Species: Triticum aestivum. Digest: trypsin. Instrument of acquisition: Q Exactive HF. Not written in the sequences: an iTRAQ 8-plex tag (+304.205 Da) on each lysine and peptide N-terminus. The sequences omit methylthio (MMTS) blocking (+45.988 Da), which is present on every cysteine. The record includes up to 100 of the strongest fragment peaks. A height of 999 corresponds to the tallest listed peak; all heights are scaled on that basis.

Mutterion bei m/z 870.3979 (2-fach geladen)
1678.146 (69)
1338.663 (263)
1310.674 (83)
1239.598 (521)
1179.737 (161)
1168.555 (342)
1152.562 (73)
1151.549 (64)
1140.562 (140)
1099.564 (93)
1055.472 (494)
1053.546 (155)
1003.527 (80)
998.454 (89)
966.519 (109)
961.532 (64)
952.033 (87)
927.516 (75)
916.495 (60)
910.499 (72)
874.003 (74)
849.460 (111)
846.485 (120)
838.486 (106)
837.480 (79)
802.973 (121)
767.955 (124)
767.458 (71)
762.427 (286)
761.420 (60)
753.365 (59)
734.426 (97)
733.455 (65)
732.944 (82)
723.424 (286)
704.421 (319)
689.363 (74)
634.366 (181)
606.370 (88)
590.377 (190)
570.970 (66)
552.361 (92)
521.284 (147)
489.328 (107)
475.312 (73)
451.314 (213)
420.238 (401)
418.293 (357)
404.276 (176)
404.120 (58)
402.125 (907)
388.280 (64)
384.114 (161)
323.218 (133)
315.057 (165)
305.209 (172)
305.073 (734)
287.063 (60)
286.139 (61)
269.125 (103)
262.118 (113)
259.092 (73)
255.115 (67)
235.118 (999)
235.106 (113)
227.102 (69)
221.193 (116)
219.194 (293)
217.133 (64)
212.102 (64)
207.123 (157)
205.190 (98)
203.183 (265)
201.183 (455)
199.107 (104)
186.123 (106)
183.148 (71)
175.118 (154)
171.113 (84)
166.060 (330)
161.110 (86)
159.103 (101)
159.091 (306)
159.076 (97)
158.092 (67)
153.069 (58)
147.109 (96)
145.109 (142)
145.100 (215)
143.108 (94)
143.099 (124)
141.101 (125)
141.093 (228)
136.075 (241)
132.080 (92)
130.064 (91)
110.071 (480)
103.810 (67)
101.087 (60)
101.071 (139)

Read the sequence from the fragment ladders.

With a charge of 2+, the precursor at m/z 870.3979 amounts to 1738.781 Da as a neutral molecule.

The b series goes from the N-terminus, and its starting value is a proton (1.007):
b1 420.238: +419.231 = D with the terminal +304.21
b2 521.284: +101.046 = T
b3 634.366: +113.082 = L/I
b4 762.427: +128.061 = Q
b5 849.460: +87.033 = S
b6 998.454: +148.994 = C(+45.99)
b7 1055.472: +57.018 = G
b8 1168.555: +113.083 = L/I
b9 1239.598: +71.043 = A
b10 1338.663: +99.065 = V
From: last b ion; to: whole peptide (MH+ - H2O); difference: 383.11 = an open gap

Together the steps give DTLQSCGLAV<383.11>, with each open stretch written as its mass. L stands for leucine or isoleucine, which have the same mass.

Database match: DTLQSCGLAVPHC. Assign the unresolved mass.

383.11 = PHC(mmts) (calculated 383.109)
The peptide's calculated mass is 1738.782 Da.

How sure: 0.99
Peak identities: {"imm(Q)": 101.071, "imm(H)": 110.071, "y_2-H2O": 287.063, "y_2": 305.073, "cleaved tag": 305.209, "y_3-H2O": 384.114, "y_3": 402.125, "b_1": 420.238, "b_2": 521.284, "a_3": 606.370, "b_3": 634.366, "b_4": 762.427, "b_5": 849.460, "b_6": 998.454, "b_7": 1055.472, "a_8": 1140.562, "b_8": 1168.555, "b_9": 1239.598, "a_10": 1310.674, "b_10": 1338.663}